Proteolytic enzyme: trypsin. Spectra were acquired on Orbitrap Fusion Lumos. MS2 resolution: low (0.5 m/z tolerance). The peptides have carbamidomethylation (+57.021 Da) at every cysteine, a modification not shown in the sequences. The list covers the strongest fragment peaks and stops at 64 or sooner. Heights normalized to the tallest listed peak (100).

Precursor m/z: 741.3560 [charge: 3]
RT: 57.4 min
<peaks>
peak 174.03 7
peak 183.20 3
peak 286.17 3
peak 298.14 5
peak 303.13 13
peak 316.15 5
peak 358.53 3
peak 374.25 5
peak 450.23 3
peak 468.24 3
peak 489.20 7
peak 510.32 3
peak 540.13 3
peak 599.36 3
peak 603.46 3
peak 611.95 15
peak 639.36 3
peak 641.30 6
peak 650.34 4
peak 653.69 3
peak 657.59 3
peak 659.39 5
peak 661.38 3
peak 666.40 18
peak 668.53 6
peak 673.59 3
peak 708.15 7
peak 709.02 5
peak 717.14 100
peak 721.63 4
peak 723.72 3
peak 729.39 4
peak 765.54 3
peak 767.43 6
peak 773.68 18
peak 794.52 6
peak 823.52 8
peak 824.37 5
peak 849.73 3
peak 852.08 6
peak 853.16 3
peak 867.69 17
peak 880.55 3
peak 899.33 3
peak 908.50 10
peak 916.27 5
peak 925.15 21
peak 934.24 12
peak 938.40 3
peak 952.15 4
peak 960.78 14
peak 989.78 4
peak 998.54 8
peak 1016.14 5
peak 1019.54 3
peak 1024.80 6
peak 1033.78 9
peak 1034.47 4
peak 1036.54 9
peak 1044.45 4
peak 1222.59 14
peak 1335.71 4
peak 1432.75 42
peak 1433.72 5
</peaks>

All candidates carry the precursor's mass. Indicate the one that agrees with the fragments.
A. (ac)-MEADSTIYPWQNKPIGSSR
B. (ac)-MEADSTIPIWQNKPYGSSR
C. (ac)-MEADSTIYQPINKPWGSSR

(B)
Count of matched b and y ions: 14 for A, 20 for B and 15 for C.

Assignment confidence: 99%
Peak identities:
174.03  b1
303.13  b2
374.25  b3
489.20  b4
611.95  y10++
666.40  y6
668.53  y11++
717.14  y12++
773.68  y13++
794.52  y7
867.69  y15++
908.50  y8
925.15  y16++
960.78  y17++
1019.54  y9-NH3
1036.54  y9
1222.59  y10
1335.71  y11
1432.75  y12
1433.72  y12 iso1